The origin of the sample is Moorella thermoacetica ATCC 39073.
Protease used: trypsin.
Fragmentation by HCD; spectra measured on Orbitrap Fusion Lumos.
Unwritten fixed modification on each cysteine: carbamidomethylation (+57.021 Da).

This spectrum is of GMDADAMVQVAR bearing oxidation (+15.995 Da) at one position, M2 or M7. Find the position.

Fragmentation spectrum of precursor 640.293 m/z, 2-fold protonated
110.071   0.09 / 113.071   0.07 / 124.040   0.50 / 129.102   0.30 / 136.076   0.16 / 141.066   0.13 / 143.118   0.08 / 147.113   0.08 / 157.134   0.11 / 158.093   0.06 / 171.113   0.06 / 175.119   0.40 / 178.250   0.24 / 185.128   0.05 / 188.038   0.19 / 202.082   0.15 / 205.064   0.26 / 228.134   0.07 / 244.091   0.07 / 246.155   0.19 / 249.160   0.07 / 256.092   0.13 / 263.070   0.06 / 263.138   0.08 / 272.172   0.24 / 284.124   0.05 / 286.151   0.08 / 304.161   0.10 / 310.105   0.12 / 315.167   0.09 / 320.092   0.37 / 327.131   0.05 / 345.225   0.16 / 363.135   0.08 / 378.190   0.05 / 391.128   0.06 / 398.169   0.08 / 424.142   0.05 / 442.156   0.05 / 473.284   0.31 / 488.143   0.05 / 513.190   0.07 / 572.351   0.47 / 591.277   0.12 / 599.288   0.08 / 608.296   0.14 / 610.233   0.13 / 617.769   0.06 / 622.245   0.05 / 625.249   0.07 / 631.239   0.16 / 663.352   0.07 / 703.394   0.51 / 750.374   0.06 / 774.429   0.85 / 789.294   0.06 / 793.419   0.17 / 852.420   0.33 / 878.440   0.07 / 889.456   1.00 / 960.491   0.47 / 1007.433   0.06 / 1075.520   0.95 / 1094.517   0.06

What is seen for y7 at 774.429, y8 at 889.456 and y10 at 1075.520 fits M2 and does not fit M7. The residue carrying it is M2: GM[Oxidation]DADAMVQVAR.

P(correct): 0.99
Peak identities: y1 = 175.119 | y2 = 246.155 | y3 = 345.225 | y4 = 473.284 | y5 = 572.351 | y6 = 703.394 | y7 = 774.429 | y8 = 889.456 | y9 = 960.491 | y10 = 1075.520 | b2 = 205.064 | b3 = 320.092 | b4 = 391.128 | y1-NH3 = 158.093 | b2-CH4SO = 141.066 | b3-CH4SO = 256.092 | b4-CH4SO = 327.131 | b5-CH4SO = 442.156 | b5-H2O = 488.143 | b8-H2O = 789.294 | a4 = 363.135 | precursor-CH4SO^2 = 608.296 | internal VA-CO = 143.118 | internal VA = 171.113 | internal VQ = 228.134 | internal M[Oxidation]D = 263.070